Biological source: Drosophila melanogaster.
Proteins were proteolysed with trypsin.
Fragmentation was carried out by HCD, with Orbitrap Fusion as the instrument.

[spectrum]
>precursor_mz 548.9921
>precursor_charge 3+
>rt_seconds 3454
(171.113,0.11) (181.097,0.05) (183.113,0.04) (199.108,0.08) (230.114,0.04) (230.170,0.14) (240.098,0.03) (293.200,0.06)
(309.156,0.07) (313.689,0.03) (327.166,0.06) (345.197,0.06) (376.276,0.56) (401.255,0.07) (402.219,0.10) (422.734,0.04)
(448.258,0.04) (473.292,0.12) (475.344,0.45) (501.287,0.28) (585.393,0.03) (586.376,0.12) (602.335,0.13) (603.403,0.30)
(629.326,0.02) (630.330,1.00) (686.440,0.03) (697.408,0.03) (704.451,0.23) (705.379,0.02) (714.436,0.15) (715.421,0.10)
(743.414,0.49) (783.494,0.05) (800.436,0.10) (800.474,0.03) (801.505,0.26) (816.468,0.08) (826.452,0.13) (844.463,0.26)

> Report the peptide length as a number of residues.
It contains 11 residues.

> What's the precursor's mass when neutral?
A neutral mass of 1643.954 Da follows from (m/z − 1.00728) × 3.

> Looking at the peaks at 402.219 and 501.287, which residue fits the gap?
The residue matching the gap of 99.068 is valine (V), residue mass 99.068.

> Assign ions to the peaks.
y1 +K[TMT6plex]: 376.28
y2 +V: 475.34
y3 +Q: 603.40
y4 +T: 704.45
y5 +P: 801.51
y5++: 401.26
b1 +[TMT6plex]-D: 345.20
b2 +G: 402.22
b3 +V: 501.29
b4 +E: 630.33
b5 +L: 743.41
b6 +T: 844.46
y3-H2O: 585.39
y3-NH3: 586.38
y4-H2O: 686.44
y5-H2O: 783.49
b6-H2O: 826.45
a3: 473.29
a4: 602.34
a5: 715.42
a6: 816.47
int(TP-CO): 171.11
int(TP-H2O): 181.10
int(TP): 199.11
int(TQ): 230.11
int(PTQ-H2O): 309.16
int(PTQ): 327.17
whole tag: 230.17

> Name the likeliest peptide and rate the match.
[TMT6plex]-DGVELTPTQVK[TMT6plex]
Confidence in the match: 99%